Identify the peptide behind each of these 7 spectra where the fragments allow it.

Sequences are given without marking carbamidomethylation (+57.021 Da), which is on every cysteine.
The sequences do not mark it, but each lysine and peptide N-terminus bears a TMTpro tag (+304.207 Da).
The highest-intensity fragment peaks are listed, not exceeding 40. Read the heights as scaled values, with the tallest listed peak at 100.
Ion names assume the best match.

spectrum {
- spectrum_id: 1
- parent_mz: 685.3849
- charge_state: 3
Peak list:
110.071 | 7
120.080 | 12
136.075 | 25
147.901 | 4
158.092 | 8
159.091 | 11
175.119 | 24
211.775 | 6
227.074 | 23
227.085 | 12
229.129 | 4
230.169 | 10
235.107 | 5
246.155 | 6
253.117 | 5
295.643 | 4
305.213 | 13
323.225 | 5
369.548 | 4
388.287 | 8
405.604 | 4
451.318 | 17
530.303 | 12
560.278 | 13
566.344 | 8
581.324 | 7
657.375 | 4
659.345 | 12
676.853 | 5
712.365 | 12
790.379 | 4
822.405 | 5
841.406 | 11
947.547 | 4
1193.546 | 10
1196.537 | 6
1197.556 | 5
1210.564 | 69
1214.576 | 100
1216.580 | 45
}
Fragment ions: no ion series assigned
Candidate peptides: none found

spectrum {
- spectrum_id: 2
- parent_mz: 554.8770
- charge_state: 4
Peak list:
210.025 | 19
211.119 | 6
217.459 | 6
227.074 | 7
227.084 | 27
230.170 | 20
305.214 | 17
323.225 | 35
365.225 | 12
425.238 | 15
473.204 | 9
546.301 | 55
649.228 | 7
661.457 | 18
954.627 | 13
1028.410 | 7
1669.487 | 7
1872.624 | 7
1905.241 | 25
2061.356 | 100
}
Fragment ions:
tag ion: 305.214
y3: 661.457
Candidate peptides: {"KVTSVKPLK": "55%"}

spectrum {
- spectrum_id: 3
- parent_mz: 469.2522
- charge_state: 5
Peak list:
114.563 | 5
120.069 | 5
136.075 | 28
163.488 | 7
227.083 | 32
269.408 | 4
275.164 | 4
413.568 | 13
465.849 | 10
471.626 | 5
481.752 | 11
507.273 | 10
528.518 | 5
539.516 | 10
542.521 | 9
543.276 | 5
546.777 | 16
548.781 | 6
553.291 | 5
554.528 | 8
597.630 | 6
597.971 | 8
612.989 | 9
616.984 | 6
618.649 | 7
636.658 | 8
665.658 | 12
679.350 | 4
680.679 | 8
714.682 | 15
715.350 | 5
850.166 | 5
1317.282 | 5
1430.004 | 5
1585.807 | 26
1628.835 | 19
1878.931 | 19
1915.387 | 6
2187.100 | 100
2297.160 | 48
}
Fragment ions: no ion series assigned
Candidate peptides: unidentified

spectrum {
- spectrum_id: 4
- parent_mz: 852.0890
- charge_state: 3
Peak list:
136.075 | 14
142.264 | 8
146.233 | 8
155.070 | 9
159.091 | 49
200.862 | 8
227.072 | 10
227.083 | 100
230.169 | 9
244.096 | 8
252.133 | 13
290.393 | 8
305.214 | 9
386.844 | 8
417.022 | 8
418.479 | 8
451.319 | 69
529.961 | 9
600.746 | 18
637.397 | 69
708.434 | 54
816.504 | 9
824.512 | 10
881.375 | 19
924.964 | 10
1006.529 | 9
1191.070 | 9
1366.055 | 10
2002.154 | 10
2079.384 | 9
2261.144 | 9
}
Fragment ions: no ion series assigned
Candidate peptides: unidentified

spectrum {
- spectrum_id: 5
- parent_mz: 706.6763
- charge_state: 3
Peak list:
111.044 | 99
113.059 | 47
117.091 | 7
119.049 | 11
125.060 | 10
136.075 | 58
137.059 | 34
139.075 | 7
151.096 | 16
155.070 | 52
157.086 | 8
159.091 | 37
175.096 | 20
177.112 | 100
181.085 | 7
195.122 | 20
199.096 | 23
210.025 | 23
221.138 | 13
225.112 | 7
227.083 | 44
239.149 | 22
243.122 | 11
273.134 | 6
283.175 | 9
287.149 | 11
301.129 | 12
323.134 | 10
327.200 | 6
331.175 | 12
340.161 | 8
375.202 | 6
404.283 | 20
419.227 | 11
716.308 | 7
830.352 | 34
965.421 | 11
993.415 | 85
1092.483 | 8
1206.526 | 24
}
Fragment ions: no ion series assigned
Candidate peptides: no peptide assigned

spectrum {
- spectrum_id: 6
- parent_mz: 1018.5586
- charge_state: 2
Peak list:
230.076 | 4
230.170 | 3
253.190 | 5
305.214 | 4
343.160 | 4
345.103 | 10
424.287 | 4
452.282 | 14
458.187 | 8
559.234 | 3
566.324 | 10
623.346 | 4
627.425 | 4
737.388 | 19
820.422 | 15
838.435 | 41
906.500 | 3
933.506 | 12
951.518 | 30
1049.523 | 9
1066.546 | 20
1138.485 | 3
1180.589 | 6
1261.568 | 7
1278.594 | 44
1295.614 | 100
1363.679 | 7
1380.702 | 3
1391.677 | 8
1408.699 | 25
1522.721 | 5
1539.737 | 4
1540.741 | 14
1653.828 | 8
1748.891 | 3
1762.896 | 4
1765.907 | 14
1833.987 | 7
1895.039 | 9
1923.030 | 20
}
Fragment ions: no ion series assigned
Candidate peptides: no reliable match

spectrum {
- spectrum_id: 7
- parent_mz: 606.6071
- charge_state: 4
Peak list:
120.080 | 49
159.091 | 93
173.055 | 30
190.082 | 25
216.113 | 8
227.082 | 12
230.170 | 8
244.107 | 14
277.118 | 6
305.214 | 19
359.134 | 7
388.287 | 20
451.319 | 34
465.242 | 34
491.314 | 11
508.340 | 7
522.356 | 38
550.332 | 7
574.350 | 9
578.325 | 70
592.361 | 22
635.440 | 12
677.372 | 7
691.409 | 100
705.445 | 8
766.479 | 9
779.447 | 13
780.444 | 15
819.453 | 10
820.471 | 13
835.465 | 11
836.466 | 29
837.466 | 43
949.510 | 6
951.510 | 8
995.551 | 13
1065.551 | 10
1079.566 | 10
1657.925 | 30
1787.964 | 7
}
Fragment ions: no ion series assigned
Candidate peptides: no confident match

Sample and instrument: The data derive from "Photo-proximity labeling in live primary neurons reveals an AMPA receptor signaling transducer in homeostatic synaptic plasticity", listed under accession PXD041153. The sample originates from Rattus norvegicus. Photo-proximity labeling with antibody-conjugated flavin photocatalysts was used in live primary rat neurons to biotinylate and recover proteins near the GluA1 subunit of AMPA receptors. Enriched proteins were quantified by TMT multiplexed proteomics to find interactors, leading to a calcium sensor involved in homeostatic plasticity. Cleaved with trypsin. Data acquired on Orbitrap Exploris 480. Fragment peaks have been charge-reduced to 1+ wherever their charge could be determined.